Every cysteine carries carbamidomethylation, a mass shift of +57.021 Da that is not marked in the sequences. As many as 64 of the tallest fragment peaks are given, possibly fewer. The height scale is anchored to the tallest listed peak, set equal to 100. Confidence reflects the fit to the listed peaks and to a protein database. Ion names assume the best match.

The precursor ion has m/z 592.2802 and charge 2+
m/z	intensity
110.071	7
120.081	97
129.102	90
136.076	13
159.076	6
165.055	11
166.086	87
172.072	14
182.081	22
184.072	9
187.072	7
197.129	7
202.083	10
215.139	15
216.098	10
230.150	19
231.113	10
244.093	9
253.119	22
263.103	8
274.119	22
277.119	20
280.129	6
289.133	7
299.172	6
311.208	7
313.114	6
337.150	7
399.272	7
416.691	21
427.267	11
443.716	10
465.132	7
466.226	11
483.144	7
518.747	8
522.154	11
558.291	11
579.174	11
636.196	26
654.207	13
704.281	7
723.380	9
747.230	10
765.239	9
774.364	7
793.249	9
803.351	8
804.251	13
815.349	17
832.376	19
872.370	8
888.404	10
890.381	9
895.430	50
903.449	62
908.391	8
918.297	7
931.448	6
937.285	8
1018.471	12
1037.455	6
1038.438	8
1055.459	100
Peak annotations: y9 = 1055.459 | imm. F = 120.081 | y1 = 166.086 | a8 = 903.449 | y8 = 895.430 | y2 = 253.119 | b7 2+ = 416.691 | b7 = 832.376 | b7-NH3 = 815.349 | b9 = 1018.471 | y4 = 466.226 | internal-TN = 216.098 | y6 = 723.380 | y9-NH3 = 1038.438 | b2 = 289.133 | b8 = 931.448 | y9-H2O = 1037.455
Peptide: KCGDRTNVSF (0.99)
Monoisotopic mass: 1182.5452 Da; Matched intensity: 49%; Backbone bonds with an ion: 7 of 9; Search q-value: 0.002; Taxon: Caenorhabditis elegans; Peptide ends: one end was not made by the enzyme

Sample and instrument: This sample is of Caenorhabditis elegans origin. Experimental condition: strain: syp-4::ha(ie29); gfp::cosa-1(meIs8); genotype: HA-tagged SYP-4, GFP-tagged COSA-1; material: meiotic nuclei from germline; time: young adult (48 hours after L1); medium: peptone-enriched nematode growth medium with E. coli OP50; treatment: bait: anti-HA antibody (SYP-4::HA); extract: anti-HA immunoprecipitation, in-gel digestion. Enzyme used for proteolysis: chymotrypsin.